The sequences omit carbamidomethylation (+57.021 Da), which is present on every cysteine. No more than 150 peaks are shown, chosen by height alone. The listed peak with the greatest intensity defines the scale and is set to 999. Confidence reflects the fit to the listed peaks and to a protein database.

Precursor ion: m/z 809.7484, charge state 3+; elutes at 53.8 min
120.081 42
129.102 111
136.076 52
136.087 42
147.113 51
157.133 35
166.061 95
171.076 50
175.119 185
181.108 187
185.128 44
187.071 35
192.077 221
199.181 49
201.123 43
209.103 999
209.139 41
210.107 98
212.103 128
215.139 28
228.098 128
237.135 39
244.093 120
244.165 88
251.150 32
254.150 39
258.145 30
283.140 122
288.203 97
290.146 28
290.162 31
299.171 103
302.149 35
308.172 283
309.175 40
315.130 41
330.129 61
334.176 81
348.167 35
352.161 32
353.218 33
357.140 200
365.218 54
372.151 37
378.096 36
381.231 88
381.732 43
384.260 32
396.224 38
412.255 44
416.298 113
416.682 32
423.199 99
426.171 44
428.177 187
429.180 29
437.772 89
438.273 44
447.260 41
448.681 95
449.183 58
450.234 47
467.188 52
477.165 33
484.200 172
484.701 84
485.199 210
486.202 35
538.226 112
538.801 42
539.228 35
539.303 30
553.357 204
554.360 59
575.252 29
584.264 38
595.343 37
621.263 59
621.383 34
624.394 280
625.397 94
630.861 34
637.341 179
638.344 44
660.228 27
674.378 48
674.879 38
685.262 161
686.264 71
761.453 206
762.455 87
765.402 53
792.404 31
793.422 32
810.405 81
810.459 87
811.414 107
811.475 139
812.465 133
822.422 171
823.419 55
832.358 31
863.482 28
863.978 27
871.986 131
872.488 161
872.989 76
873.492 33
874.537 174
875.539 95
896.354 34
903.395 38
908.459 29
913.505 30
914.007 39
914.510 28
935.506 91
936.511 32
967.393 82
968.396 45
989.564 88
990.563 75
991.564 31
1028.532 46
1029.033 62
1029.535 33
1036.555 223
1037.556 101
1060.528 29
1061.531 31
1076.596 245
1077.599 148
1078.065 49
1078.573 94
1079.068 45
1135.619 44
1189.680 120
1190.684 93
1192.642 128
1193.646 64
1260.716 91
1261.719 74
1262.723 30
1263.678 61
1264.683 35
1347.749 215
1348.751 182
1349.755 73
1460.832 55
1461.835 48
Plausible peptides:
1. AHVDDM[Oxidation]PNALSALSDLHAHKLR - 0.99
Mods: oxidation on M6
Chemical formula: C103H167N33O33S
Calculated monoisotopic mass: 2426.2125 Da
Precursor mass error: +4.5 ppm
Intensity explained: 62%
Protein: Hemoglobin subunit alpha (HBA1, P69905)
Residues: 72-93
Observed mass: 2426.223 Da
Order taken from the database: A1-H2, P7-N8
Explained peaks:
209.103  b2
308.172  b3
624.394  y5
1076.596  y9
1347.749  y12
761.453  y6
553.357  y4
181.108  a2
175.119  y1
1348.751  y12 iso1
874.537  y7
484.200  b9^2+
872.488  y16^2+ iso1
685.262  b6
1077.599  y9 iso1
871.986  y16^2+
212.103  b4^2+
283.140  int. PNA
1189.680  y10
416.298  y3
538.226  b5
299.171  int. NAL
423.199  b4
210.107  b2 iso1
288.203  y2
875.539  y7 iso1
448.681  b8^2+
625.397  y5 iso1
1190.684  y10 iso1
1260.716  y11
437.772  y7^2+
989.564  y8
381.231  y6^2+
762.455  y6 iso1
484.701  b9^2+ iso1
967.393  b9
872.989  y16^2+ iso2
990.563  y8 iso1
1261.719  y11 iso1
1349.755  y12 iso2
686.264  b6 iso1
1029.033  y19-CH4SO^2+ iso1
330.129  int. VDD
621.263  b6-CH4SO
554.360  y4 iso1
449.183  b8^2+ iso1
1460.832  y13
467.188  int. HVDD
674.378  y12^2+
1461.835  y13 iso1
1028.532  y19-CH4SO^2+
968.396  b9 iso1
438.273  y7^2+ iso1
185.128  int. AL
201.123  int. LS
381.732  y6^2+ iso1
538.801  y9^2+
209.139  int. HV-CO
309.175  b3 iso1
237.135  int. HV
396.224  int. PNAL
584.264  b11^2+
903.395  b9-CH4SO
674.879  y12^2+ iso1
595.343  y10^2+
378.096  int. DDM[Oxidation]
157.133  int. AL-CO
539.228  b5 iso1
630.861  y11^2+
896.354  b8
1029.535  y19-CH4SO^2+ iso2
477.165  int. VDDM[Oxidation]
873.492  y16^2+ iso3
251.150  int. LH
352.161  int. HVD
832.358  b8-CH4SO
290.162  b3-H2O
991.564  y8 iso2
1262.723  y11 iso2
539.303  y9^2+ iso1
575.252  b11-H2O^2+
1060.528  y19^2+

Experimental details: Organism: Homo sapiens. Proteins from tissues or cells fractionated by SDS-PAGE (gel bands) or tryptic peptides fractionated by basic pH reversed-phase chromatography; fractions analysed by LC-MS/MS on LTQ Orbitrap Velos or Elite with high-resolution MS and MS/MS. Sample details: clinical group: histologically normal; time: fetal; material: liver; extract: basic reversed-phase peptide fractionation; method: basic reversed-phase fractionation, LTQ Orbitrap Elite; fraction: 21. For these spectra the fragmentation method was HCD.